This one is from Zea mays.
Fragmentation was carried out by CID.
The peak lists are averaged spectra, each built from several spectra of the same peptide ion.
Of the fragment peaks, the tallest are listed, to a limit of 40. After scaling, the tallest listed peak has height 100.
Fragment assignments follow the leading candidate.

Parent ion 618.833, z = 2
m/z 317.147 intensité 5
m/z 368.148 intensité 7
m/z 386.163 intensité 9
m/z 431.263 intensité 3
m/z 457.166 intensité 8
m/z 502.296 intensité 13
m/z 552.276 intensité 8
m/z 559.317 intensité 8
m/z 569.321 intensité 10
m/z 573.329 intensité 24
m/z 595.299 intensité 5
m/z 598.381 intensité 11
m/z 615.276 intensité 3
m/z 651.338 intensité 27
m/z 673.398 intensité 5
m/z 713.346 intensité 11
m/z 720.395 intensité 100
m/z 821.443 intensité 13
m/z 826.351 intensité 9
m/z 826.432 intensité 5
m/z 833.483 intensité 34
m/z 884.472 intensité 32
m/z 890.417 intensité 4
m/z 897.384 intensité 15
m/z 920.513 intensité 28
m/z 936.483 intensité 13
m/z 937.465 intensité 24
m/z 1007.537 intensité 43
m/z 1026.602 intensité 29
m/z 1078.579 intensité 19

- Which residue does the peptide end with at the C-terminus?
  That is arginine (R).

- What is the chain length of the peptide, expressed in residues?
  The peptide is 12 residues long.

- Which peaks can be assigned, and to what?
  317.147	b4
386.163	b5-18
431.263	int(FAIV)
502.296	y4
573.329	y5
720.395	y6
833.483	y7
920.513	y8
1007.537	y9
1078.579	y10

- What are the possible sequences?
  SAASSIFAIVDR
Match probability: 99%

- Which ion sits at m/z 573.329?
  Identity of m/z 573.329: y5 - the last 5 residues (AIVDR), charge 1+.

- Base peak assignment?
  That's y6 at m/z 720.395, in other words the last 6 residues (FAIVDR), charge 1+.

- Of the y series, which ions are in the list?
  y4, y5, y6, y7, y8, y9 and y10.

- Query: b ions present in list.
  b4.